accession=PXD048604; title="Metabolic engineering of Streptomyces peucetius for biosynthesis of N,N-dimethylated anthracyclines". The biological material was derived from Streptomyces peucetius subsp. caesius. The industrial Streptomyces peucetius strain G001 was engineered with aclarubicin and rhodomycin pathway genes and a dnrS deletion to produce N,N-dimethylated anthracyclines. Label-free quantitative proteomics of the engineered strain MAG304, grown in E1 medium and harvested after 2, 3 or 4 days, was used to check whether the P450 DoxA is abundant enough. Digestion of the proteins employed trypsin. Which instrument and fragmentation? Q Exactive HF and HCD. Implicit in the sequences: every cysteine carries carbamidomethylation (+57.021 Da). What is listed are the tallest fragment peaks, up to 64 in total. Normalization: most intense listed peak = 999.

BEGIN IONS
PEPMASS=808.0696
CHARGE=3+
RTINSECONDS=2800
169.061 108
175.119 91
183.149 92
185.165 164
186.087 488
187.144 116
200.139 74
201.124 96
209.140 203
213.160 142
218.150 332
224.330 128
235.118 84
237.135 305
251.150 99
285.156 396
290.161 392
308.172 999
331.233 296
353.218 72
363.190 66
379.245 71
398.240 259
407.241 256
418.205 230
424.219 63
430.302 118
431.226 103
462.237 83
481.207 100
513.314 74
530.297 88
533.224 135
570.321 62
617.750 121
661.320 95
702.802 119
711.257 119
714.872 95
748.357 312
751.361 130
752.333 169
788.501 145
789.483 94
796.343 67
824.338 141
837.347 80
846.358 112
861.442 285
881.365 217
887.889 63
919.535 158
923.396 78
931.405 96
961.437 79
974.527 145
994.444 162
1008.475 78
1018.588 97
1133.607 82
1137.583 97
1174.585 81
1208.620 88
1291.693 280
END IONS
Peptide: AVHVEDDDLHGTDVMGTSLVLAK
Estimated probability: 99%
Other contenders: n/a
Elemental formula: C103H168N28O37S
Monoisotopic mass: 2421.1846 Da
Species: Streptomyces peucetius
Neutral mass: 2421.187 Da
Annotated peaks:
308.17  b3
290.16  b3-H2O
218.15  y2
237.14  internal-VH
331.23  y3
1291.69  y13
407.24  b4
881.37  b8
209.14  internal-VH-CO
752.33  b14++
185.17  internal-LV-CO
994.44  b9
919.54  y9
788.50  y8
213.16  internal-LV
751.36  y21+++
702.80  b13++
430.30  y4
846.36  b16++
481.21  internal-HVED
251.15  internal-LH
1018.59  y10
931.41  b18-H2O++
201.12  y2-NH3
714.87  y14++
1133.61  y11
1008.48  y19++
200.14  y2-H2O
379.25  a4
887.89  b17-H2O++